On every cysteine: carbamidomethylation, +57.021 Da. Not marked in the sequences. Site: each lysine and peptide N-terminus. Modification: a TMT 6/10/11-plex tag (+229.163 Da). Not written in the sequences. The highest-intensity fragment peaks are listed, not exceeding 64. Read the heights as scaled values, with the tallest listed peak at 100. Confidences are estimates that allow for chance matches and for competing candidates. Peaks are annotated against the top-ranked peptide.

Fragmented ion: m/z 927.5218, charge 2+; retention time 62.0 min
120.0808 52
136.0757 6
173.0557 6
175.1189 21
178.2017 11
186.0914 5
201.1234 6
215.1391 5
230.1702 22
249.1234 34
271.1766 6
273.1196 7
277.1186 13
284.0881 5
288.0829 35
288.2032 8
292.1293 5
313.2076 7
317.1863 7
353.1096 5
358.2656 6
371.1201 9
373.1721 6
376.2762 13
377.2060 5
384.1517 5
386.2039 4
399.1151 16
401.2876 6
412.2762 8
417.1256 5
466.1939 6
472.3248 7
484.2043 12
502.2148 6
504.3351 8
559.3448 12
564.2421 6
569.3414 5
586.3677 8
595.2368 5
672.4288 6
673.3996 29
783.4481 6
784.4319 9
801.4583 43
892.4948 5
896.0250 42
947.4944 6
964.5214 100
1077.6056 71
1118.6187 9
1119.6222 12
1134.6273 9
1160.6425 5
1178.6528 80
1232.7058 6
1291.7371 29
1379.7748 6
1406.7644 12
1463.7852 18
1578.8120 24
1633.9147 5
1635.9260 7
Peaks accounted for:
ion	m/z
y1	376.2762
y2	504.3351
y8	1118.6187
b1	377.2060
b8	1077.6056
y1-H2O	358.2656
b2-CH4SO	412.2762
b3-CH4SO	559.3448
b4-CH4SO	672.4288
imm. F	120.0808
intact tag	230.1702
y8 iso1	1119.6222
Best candidate: M(ox)VFIGGINCLQK (40%)

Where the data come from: Source species: Mus musculus. The sample: run type: fraction series; material: liver; genotype: Hlcs floxed; time: 24 h fasted; tmt mix: eGFP-injected control and iCre-injected Hlcs liver knockout; fraction: 12. Digested with trypsin. Mass spectrometer: Orbitrap Fusion Lumos. Fragmentation method: HCD.